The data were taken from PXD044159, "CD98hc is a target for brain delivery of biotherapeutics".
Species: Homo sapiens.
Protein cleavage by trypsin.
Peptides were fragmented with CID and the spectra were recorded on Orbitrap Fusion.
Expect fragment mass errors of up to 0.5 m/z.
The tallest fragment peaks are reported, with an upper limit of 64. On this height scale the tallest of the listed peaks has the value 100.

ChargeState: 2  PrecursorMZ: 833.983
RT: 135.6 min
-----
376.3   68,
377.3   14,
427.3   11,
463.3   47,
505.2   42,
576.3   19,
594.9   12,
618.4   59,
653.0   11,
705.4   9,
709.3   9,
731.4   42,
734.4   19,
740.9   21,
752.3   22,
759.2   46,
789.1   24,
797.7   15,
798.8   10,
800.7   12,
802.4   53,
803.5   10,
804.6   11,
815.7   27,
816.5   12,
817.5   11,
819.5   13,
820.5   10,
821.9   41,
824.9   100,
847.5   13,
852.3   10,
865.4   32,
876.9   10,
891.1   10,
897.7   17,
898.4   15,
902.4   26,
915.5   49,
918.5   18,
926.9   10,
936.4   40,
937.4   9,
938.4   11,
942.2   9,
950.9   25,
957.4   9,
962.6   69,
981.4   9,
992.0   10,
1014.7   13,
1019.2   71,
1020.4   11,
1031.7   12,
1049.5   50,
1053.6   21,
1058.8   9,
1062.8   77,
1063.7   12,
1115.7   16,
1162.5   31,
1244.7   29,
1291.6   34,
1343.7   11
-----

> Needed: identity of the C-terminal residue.
K (lysine).

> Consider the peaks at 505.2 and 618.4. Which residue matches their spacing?
The two peaks differ by 113.2; this matches leucine or isoleucine (L/I), residue mass 113.1.

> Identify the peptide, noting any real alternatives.
EGHVETVLALLEK[+229.1629]
Estimated confidence: 99%
Competing matches: n/a

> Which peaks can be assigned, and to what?
prec-H2O^2+ 824.9, y1 376.3, y3 618.4, y5 802.4, b10 1049.5, y6 915.5, y4 731.4, y2 505.2, b9 936.4, b12 1291.6, b8 865.4, b11 1162.5, y9 1244.7, b7 752.3, y11^2+ 740.9, b7-H2O 734.4, y8 1115.7, y1 iso1 377.3, y7 1014.7, y10 1343.7, y5 iso1 803.5, b9 iso1 937.4

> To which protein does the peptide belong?
Ankyrin-1 (ANK1, P16157), residues 513 to 525.

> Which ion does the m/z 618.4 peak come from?
The annotation at m/z 618.4 is y3, which stands for the last 3 residues (LEK), charge 1+.

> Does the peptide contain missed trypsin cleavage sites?
Count: 0.

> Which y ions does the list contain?
y1, y2, y3, y4, y5, y6, y7, y8, y9, y10 and y11.